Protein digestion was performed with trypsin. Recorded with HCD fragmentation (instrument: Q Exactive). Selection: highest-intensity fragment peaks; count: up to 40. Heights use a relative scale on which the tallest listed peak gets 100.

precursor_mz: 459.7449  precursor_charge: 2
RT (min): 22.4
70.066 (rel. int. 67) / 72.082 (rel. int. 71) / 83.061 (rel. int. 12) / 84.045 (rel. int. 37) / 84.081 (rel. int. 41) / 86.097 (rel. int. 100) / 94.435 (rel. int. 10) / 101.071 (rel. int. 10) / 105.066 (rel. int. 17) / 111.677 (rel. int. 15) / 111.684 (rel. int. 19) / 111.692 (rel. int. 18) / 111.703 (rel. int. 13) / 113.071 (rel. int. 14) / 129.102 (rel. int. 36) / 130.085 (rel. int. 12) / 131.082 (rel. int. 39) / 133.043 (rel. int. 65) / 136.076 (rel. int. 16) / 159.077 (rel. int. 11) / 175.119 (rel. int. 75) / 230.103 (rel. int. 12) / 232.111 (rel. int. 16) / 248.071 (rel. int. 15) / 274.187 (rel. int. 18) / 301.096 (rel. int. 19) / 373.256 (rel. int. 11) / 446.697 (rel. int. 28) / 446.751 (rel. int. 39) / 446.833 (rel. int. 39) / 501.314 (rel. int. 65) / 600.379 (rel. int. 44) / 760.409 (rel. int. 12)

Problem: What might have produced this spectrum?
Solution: ASC[+57.0215]VQVVR
Posterior probability: 0.99

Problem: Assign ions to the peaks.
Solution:
y1 +R	175.119
y2 +V	274.187
y3 +V	373.256
y4 +Q	501.314
y5 +V	600.379
y6 +C[+57.0215]	760.409
b2 +AS	159.077
b3-18	301.096
a2	131.082
immonium V	72.082
immonium Q-17	84.045
immonium Q	101.071
immonium C(cam)	133.043

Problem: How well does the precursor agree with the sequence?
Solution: Using the theoretical m/z of 459.7449, one obtains an error of 0.0 ppm.

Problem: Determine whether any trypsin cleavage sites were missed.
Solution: Missed sites: 0.

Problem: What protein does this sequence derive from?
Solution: Pre-mRNA-processing factor 19 (PRPF19, Q9UMS4), residues 296 to 303.